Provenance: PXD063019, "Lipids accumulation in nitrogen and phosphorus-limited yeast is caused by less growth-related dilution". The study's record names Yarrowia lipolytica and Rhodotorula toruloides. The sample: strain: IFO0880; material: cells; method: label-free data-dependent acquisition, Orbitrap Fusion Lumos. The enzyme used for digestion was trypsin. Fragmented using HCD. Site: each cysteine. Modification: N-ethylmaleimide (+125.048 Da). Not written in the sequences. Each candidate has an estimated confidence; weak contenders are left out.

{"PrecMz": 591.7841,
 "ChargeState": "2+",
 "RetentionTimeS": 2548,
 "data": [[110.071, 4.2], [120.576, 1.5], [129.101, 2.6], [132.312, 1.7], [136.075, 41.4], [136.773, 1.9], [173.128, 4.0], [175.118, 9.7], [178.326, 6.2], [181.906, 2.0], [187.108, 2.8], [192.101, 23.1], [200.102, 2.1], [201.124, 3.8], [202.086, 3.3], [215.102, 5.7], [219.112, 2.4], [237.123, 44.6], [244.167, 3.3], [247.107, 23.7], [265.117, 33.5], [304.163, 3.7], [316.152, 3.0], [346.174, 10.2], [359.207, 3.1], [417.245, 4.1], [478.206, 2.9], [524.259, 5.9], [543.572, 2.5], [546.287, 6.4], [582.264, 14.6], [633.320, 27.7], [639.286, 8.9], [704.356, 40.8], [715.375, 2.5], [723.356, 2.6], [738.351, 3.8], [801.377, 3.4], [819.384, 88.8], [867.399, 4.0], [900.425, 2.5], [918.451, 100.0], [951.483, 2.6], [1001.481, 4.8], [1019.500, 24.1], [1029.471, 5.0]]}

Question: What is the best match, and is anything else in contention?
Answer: YTVDASELER - 99%

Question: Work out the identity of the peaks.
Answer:
- y1, 175.118
- y2, 304.163
- y3, 417.245
- y4, 546.287
- y5, 633.320
- y6, 704.356
- y7, 819.384
- y8, 918.451
- y9, 1019.500
- b2, 265.117
- y7-H2O, 801.377
- y9-H2O, 1001.481
- b2-H2O, 247.107
- b3-H2O, 346.174
- a2, 237.123
- internal TV-CO, 173.128
- internal VD-CO, 187.108
- internal TV, 201.124
- internal VD, 215.102
- internal TVD, 316.152
- immonium Y, 136.075

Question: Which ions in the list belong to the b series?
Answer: b2.

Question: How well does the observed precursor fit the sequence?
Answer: Calculation gives m/z 591.7855, hence an error of -2.4 ppm.

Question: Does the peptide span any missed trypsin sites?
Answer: None.

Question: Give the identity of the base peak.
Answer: The ion observed at m/z 918.451 is y8. It represents the last 8 residues (VDASELER), charge 1+.